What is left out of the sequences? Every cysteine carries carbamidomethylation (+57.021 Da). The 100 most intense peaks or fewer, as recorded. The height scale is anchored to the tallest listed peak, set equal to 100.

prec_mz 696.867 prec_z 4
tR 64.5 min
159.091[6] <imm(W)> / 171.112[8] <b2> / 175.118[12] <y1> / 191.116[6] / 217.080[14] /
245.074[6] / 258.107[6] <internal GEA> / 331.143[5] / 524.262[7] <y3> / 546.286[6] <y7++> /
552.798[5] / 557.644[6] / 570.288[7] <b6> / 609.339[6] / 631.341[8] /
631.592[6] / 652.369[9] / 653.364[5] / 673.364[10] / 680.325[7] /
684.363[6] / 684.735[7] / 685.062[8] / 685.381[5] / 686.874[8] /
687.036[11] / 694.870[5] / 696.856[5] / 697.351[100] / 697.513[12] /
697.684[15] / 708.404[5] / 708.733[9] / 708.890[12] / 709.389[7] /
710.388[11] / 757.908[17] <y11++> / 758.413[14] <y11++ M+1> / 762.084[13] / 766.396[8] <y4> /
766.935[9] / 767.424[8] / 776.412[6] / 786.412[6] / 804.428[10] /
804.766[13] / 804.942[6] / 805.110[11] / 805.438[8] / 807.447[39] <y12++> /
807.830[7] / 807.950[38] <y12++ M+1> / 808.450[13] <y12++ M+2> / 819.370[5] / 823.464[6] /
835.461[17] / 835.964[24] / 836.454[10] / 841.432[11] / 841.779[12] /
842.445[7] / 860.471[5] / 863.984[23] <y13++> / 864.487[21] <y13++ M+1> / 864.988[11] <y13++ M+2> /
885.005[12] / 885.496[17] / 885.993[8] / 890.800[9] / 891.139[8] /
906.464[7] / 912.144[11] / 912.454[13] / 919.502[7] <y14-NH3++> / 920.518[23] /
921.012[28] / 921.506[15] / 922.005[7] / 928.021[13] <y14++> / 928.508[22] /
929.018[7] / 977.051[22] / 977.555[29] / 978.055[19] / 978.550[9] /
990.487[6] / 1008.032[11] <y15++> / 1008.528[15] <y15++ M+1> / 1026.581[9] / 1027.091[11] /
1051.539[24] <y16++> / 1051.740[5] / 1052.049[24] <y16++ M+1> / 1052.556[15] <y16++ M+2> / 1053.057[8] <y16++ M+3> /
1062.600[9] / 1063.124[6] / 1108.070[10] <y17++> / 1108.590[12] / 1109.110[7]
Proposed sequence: LGEAAQLSCQIVGRPLPDIK[GG]WYR, probability 0.90
Modifications: a diglycine remnant of ubiquitin on K20
Elemental formula: C124H198N36O35S
Share of listed intensity explained: 30%
Cleavages seen: 12 of 22
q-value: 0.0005
Species: Mus musculus
Precursor neutral mass: 2783.439 Da

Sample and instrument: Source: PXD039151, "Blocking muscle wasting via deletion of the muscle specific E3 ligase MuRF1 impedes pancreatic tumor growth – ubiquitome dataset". Organism of origin: Mus musculus. The sample: material: tibialis anterior muscle (pooled); extract: diGly (K-ε-GG) ubiquitin remnant peptide enrichment. The proteins had been digested by trypsin. Spectra from Orbitrap Fusion Lumos, fragmentation method HCD.